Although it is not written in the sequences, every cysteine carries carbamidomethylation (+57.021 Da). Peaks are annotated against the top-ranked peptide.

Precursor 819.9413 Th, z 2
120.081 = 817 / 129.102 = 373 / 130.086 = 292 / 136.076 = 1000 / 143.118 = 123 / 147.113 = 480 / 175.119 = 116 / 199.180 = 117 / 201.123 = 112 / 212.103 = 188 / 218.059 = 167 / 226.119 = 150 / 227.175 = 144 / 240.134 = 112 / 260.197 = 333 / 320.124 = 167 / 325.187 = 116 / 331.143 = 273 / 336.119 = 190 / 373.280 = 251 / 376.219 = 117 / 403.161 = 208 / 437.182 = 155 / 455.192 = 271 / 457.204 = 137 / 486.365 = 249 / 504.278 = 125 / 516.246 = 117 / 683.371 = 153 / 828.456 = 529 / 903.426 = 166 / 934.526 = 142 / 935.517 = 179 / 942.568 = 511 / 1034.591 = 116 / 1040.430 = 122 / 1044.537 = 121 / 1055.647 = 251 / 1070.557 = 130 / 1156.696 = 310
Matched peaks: 136.076 is Y immonium, 120.081 is F immonium, 942.568 is y8, 147.113 is y1, 129.102 is y1-H2O, 260.197 is y2, 1156.696 is y10, 130.086 is y1-NH3, 373.280 is y3, 1055.647 is y9, 486.365 is y4, 336.119 is b3, 320.124 is int(N[Deamidated]GF), 227.175 is int(IL), 457.204 is int(INND), 1040.430 is b9, 199.180 is int(IL-CO)
Likeliest peptide: YN[Deamidated]GFTINNDILLIK (98%)
Theoretical neutral mass: 1637.8665 Da
Cleavages seen: 9 of 13
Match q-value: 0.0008
Organism: Dicentrarchus labrax
Neutral mass: 1637.868 Da
Order taken from the database: Y1-G3, N7-D9

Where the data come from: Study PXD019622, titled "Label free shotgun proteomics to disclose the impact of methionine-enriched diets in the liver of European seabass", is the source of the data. The origin of the sample is Dicentrarchus labrax. Recorded for this sample: material: liver; time: 85 days of feeding. Protease for the digest: trypsin. Measurements were performed with Q Exactive as the instrument.